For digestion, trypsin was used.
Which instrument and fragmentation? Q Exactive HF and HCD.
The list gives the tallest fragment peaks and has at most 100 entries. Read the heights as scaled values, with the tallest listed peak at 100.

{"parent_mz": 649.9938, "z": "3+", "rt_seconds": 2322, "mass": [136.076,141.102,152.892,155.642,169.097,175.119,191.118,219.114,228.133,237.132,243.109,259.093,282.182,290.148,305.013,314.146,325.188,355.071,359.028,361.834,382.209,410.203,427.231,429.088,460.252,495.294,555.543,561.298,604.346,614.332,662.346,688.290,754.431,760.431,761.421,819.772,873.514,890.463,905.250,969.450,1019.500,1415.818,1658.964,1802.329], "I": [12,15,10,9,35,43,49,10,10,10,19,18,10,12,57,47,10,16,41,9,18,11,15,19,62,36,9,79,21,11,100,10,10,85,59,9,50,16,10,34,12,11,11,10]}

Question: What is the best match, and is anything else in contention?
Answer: FAPALNVSEEEVTTGLDR
Reliability: almost certain, 99%
Other possibilities: none

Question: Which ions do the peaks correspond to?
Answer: 175.12 = y1 | 191.12 = a2 | 219.11 = b2 | 282.18 = int PAL | 290.15 = y2 | 460.25 = y4 | 495.29 = int PALNV | 561.30 = y5 | 614.33 = b6 | 662.35 = y6 | 761.42 = y7 | 890.46 = y8 | 1019.50 = y9

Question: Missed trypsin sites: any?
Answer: None.

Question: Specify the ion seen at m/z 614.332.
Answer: The ion at m/z 614.332 is b6, corresponding to the first 6 residues (FAPALN), charge 1+.

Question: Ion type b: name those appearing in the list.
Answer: b2 and b6.